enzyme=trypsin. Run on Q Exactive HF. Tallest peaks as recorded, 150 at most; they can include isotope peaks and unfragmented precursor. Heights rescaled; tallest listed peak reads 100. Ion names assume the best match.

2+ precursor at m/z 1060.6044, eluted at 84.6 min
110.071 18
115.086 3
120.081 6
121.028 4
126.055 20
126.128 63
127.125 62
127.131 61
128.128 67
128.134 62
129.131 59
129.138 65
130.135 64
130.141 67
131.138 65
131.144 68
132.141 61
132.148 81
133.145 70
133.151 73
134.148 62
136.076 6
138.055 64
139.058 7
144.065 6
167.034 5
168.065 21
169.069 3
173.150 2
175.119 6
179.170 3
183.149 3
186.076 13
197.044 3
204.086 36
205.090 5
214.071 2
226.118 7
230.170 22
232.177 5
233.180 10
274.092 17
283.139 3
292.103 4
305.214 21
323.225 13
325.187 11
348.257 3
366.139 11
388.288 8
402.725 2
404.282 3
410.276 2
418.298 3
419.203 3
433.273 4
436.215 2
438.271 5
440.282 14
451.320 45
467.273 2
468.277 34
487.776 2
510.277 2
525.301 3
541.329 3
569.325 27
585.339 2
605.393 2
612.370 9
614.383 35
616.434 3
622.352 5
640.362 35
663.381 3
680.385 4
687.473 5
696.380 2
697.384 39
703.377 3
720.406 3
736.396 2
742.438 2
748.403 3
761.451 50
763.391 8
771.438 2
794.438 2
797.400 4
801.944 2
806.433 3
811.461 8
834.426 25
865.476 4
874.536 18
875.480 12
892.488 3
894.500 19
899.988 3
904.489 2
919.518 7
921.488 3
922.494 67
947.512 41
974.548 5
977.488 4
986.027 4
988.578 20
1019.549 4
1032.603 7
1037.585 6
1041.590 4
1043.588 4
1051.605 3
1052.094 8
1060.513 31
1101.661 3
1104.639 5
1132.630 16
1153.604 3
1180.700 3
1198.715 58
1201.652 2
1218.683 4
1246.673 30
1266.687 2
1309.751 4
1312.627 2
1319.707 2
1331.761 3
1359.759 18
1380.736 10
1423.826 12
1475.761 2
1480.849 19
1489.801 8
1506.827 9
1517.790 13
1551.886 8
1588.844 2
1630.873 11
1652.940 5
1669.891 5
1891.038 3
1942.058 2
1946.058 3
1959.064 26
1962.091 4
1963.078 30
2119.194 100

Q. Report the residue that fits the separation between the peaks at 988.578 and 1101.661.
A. Subtraction gives 113.083, which matches the residue mass of leucine or isoleucine (L/I) (113.084).

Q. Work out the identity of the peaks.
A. 451.32 y1 +K(tmtpro) | 614.38 y2 +Y | 761.45 y3 +F | 874.54 y4 +I | 988.58 y5 +N | 1101.66 y6 +L | 1198.72 y7 +P | 1423.83 y9 +PQ | 1480.85 y10 +G | 1551.89 y11 +A | 1652.94 y12 +T | 468.28 b1 +(tmtpro)-Y | 569.33 b2 +T | 640.36 b3 +A | 697.38 b4 +G | 794.44 b5 +P | 922.49 b6 +Q | 1019.55 b7 +P | 1132.63 b8 +L | 1246.67 b9 +N | 1359.76 b10 +I | 1506.83 b11 +F | 1669.89 b12 +Y | 1309.75 y8-NH3 | 622.35 b3-H2O | 904.49 b6-H2O | 1489.80 b11-NH3 | 440.28 a1 | 541.33 a2 | 612.37 a3 | 894.50 a6 | 1104.64 a8 | 1218.68 a9 | 1331.76 a10 | 1051.61 prec-H2O++ | 1052.09 prec-NH3++ | 226.12 int(PQ) | 283.14 int(GPQ) | 325.19 int(PLN) | 438.27 int(PLNI) | 585.34 int(PLNIF) | 663.38 int(PQPLNI) | 748.40 int(PLNIFY) | 120.08 immonium F | 136.08 immonium Y | 305.21 intact tag | 126.13 tag reporter | 127.13 tag reporter | 127.13 tag reporter | 128.13 tag reporter | 128.13 tag reporter | 129.13 tag reporter | 129.14 tag reporter | 130.14 tag reporter | 130.14 tag reporter | 131.14 tag reporter | 131.14 tag reporter | 132.14 tag reporter | 132.15 tag reporter | 133.15 tag reporter | 133.15 tag reporter | 134.15 tag reporter

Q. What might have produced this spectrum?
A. (tmtpro)-YTAGPQPLNIFYK(tmtpro)
Assignment confidence: 99%

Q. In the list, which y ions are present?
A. y1, y2, y3, y4, y5, y6, y7, y9, y10, y11 and y12.

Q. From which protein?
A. Acetyl-coenzyme A transporter 1 (Slc33a1, Q6AYY8), residues 367 to 379.